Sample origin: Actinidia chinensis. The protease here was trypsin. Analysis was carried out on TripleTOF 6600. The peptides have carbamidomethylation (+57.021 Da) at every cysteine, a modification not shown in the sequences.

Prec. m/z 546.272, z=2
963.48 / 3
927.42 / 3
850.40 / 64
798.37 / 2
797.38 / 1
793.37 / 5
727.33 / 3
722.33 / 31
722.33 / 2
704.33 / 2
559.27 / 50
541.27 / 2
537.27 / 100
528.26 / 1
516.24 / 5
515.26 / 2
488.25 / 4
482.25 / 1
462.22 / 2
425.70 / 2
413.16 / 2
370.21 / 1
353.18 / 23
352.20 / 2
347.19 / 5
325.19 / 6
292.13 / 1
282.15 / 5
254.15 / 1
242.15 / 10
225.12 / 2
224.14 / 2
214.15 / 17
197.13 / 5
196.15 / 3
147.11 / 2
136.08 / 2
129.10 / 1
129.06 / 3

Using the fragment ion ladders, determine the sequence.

Precursor neutral mass is 1090.529 Da (m/z 546.272, charge state 2+).

For the y series, read from the C-terminus and start from water plus a proton (19.018):
y1 147.11: +128.09 = K
y3 347.19: +200.08 = a gap consistent with A + E
y4 462.22: +115.03 = D
y5 559.27: +97.05 = P
y6 722.33: +163.06 = Y
y7 793.37: +71.04 = A
y8 850.40: +57.03 = G
y9 963.48: +113.08 = L/I
From the last y ion to the whole peptide (MH+): 128.06 = Q

b series from the N-terminal end, starting value H+ (1.007):
b2 242.15: +241.14 = a gap consistent with L/I + Q
b? 370.21: +128.06 = a gap consistent with Q, or A + G

Result: QLGAYPD<gap 200.08>K, incomplete where a mass is shown. Each L may be isoleucine.

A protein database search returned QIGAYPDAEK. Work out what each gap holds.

200.08 = AE (calculated 200.080)
Peptide mass: 1090.529 Da (calculated).

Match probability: 99%
Peak identities:
internal-GA 129.06
y_1-H2O 129.10
Imm-Y 136.08
y_1 147.11
a_2 214.15
b_2-H2O 224.14
b_2-NH3 225.12
b_2 242.15
b_3-NH3 282.15
internal-GAY 292.13
y_3 347.19
b_4-H2O 352.20
b_4-NH3 353.18
b_4 370.21
internal-PDAE 413.16
y_8²⁺ 425.70
y_4 462.22
y_9²⁺ 482.25
b_5-H2O 515.26
b_5-NH3 516.24
precursor-H2O²⁺ 537.27
y_5-H2O 541.27
y_5 559.27
y_6-H2O 704.33
y_6 722.33
b_7-H2O 727.33
y_7 793.37
b_8-H2O 798.37
y_8 850.40
b_9-H2O 927.42
y_9 963.48